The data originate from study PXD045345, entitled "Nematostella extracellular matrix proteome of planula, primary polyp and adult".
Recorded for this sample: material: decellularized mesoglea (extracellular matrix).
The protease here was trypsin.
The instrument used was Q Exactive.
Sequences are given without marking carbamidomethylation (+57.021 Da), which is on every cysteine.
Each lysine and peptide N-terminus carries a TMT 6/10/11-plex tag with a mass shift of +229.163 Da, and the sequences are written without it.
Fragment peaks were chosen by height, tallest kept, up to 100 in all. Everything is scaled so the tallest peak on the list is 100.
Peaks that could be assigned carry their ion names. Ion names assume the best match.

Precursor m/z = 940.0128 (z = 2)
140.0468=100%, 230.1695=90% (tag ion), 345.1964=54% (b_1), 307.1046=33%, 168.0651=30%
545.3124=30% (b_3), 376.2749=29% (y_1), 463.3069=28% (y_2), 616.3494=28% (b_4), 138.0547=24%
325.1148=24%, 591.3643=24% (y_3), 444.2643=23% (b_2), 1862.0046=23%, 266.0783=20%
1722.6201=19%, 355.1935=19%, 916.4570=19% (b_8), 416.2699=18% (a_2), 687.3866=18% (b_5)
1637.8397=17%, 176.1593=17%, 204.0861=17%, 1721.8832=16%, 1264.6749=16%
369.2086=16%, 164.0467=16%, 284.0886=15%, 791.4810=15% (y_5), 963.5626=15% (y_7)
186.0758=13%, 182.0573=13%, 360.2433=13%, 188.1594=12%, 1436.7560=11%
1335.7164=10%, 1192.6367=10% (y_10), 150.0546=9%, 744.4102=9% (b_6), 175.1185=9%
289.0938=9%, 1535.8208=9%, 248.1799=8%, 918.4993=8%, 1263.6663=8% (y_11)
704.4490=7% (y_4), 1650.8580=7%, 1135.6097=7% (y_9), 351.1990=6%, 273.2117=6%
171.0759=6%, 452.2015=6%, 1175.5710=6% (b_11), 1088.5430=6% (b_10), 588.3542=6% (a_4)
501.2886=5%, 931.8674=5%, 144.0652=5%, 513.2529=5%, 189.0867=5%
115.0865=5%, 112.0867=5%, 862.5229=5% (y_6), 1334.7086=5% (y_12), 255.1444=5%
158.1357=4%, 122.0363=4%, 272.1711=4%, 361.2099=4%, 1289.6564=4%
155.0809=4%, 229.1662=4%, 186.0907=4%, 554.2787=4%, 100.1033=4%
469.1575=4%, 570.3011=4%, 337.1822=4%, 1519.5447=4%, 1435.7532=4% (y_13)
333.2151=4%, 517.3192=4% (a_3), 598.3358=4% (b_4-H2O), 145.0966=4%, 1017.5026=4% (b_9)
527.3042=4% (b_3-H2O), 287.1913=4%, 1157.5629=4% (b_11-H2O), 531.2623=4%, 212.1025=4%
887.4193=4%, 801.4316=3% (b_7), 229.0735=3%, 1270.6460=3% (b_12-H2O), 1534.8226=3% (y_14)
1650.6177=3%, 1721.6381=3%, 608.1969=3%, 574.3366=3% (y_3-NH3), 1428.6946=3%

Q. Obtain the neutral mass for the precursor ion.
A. 1878.011 Da, i.e. (m/z − 1.00728) × 2.

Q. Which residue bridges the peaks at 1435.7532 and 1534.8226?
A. The separation is 99.0694, consistent with valine (V) at residue mass 99.0684.

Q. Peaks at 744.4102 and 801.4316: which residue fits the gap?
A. Gap: 57.0214 | Match: glycine (G) | Residue mass: 57.0215

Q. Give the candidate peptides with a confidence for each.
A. DVTAAGGDTASIQSK (confident)

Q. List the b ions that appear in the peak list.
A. b1, b2, b3, b4, b5, b6, b7, b8, b9, b10 and b11.